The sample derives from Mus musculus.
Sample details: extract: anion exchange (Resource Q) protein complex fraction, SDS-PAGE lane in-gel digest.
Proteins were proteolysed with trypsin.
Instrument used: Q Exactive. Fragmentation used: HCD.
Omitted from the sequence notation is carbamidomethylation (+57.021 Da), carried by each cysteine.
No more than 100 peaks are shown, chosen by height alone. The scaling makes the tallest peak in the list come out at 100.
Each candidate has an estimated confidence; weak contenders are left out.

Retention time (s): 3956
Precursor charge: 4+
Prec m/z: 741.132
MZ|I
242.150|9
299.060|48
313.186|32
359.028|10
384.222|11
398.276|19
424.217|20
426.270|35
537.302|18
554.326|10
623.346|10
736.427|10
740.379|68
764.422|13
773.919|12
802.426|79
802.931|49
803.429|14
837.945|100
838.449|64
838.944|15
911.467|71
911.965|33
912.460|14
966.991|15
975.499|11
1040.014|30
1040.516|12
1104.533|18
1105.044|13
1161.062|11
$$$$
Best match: LAAGLAGSLEEQM[Oxidation]AGLRQQEQNIINYK, 99%
Modified residues: oxidation on M13; Calculated monoisotopic mass: 2960.5026 Da; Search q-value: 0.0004; Protein's organism: Mus musculus; Stretches of unproven order: L1-G4, A6-G7, S8-L9, L16-Q21, N22-I23, N25-K27
Assigned peaks:
242.15 int AGL
313.19 b4
398.28 a5
424.22 y3
426.27 b5
537.30 y4
554.33 b7
623.35 b8-18
736.43 b9-18
764.42 y6
773.92 y12^2
802.43 y13^2
802.93 y13^2 M+1
803.43 y13^2 M+2
837.95 y14^2
838.45 y14^2 M+1
838.94 y14^2 M+2
911.47 y15^2
911.97 y15^2 M+1
912.46 y15^2 M+2
966.99 y16-17^2
975.50 y16^2
1040.01 y17^2
1040.52 y17^2 M+1
1104.53 y18^2
1105.04 y18^2 M+1